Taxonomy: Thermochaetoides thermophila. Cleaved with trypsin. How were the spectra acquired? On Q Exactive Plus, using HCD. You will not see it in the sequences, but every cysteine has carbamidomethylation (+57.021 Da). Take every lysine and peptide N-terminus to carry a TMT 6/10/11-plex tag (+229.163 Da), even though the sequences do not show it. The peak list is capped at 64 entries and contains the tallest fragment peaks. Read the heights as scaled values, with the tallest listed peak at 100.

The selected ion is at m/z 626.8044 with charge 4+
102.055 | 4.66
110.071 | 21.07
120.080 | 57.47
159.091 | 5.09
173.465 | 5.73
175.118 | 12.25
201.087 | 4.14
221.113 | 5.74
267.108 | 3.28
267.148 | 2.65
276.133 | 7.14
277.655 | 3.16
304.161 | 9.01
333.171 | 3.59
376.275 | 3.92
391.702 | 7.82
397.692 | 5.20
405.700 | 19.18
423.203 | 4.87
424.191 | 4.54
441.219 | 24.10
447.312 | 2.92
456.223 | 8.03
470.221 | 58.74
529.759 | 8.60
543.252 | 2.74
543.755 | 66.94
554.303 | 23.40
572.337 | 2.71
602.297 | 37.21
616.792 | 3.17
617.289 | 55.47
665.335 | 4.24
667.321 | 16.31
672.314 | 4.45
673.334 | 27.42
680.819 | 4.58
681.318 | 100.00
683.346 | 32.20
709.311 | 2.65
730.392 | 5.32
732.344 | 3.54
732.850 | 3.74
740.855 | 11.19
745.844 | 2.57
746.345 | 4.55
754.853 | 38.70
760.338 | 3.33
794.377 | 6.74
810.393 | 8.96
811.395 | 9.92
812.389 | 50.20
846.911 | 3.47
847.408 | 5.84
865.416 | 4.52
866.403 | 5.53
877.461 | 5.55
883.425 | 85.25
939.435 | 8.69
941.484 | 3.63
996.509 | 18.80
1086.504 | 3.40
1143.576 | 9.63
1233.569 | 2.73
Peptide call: EQDAHEFFQFLAEELHER
Conf.: 99%
Modifications: only the fixed ones
Calculated mass: 2503.1971 Da
Mass error: -3.4 ppm
Bonds covered: 15 of 17
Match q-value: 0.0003
From protein: Ubiquitin carboxyl-terminal hydrolase-like protein (CTHT_0048760, G0SB37)
Protein positions: 272-289
Protein's organism: Chaetomium thermophilum
Measured neutral mass: 2503.188 Da
Residues the ladder does not order: E1-D3
Ions assigned: imm(E) (102.055), imm(H) (110.071), imm(F) (120.080), y1 (175.118), AE internal (201.087), y3^2+ (221.113), HE internal (267.108), FQ internal (276.133), y4^2+ (277.655), y2 (304.161), y5-H2O^2+ (333.171), y6-H2O^2+ (397.692), b5^2+ (405.700), FFQ internal (423.203), y3-NH3 (424.191), y3 (441.219), b6^2+ (470.221), b7^2+ (543.755), y4 (554.303), b3 (602.297), b8^2+ (617.289), y5-H2O (665.335), b9-H2O^2+ (672.314), b4 (673.334), b9^2+ (681.318), y5 (683.346), b10-H2O^2+ (745.844), b10-NH3^2+ (746.345), b10^2+ (754.853), y6-H2O (794.377), b5 (810.393), b11^2+ (811.395), y6 (812.389), b12^2+ (846.911), b12^2+ isotope (847.408), y7-H2O (865.416), y7-NH3 (866.403), y7 (883.425), b6 (939.435), y8 (996.509), b7 (1086.504), y9 (1143.576), b8 (1233.569)